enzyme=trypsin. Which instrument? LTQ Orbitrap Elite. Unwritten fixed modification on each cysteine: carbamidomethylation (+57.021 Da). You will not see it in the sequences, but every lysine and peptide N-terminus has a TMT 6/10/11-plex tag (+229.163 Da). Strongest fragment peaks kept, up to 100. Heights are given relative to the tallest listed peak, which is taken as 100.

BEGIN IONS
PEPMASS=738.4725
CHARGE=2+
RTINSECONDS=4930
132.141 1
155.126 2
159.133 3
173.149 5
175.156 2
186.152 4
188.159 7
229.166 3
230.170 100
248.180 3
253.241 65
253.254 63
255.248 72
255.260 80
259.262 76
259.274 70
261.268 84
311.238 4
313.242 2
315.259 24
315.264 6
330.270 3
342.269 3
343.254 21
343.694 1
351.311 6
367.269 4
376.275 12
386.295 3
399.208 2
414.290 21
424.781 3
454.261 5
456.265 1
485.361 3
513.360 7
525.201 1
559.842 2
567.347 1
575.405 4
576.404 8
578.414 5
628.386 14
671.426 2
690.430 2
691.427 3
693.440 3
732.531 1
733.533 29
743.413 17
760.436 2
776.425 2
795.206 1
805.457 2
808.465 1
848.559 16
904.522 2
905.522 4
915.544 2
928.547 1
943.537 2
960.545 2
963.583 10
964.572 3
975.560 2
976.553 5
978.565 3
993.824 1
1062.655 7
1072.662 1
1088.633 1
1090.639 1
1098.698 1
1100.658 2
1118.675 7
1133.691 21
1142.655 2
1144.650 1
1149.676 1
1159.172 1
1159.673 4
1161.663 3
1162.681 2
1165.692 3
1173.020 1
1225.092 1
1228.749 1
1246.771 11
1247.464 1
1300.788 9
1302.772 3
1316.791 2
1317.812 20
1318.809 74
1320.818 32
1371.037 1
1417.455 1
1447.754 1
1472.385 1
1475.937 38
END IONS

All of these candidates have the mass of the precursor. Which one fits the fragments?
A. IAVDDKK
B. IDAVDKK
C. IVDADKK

Answer: A

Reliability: near certain
Peak assignments: {"376.275": "y1", "733.533": "y2", "848.559": "y3", "963.583": "y4", "1062.655": "y5", "1133.691": "y6", "567.347": "y6²⁺", "343.254": "b1", "414.290": "b2", "513.360": "b3", "628.386": "b4", "743.413": "b5", "315.259": "a1", "386.295": "a2", "485.361": "a3", "1475.937": "precursor", "230.170": "cleaved tag"}